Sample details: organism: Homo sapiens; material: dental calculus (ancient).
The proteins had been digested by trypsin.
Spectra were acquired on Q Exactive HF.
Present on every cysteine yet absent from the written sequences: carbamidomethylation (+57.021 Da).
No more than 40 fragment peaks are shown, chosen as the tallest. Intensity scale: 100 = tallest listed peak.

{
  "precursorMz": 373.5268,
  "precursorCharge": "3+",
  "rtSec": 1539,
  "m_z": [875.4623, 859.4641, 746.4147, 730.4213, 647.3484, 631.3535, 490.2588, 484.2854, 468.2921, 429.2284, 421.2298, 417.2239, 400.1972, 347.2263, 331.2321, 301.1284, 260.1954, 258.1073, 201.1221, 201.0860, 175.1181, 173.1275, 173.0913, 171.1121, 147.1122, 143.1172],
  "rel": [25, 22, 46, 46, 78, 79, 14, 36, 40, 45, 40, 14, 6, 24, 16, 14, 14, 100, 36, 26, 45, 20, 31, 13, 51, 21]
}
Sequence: MGAEVYHALK
Estimated confidence: near certain
Not ruled out: none found
Intensity explained: 46% | Bonds covered: 7 of 9 | Observed mass: 1117.559 Da
Annotation: {"258.1073": "internal-GAE", "631.3535": "y5+", "147.1122": "y1+", "730.4213": "y6+", "468.2921": "y4+", "421.2298": "y7-H2O++", "859.4641": "y7+", "331.2321": "y3+", "260.1954": "y2+", "400.1972": "internal-VYH"}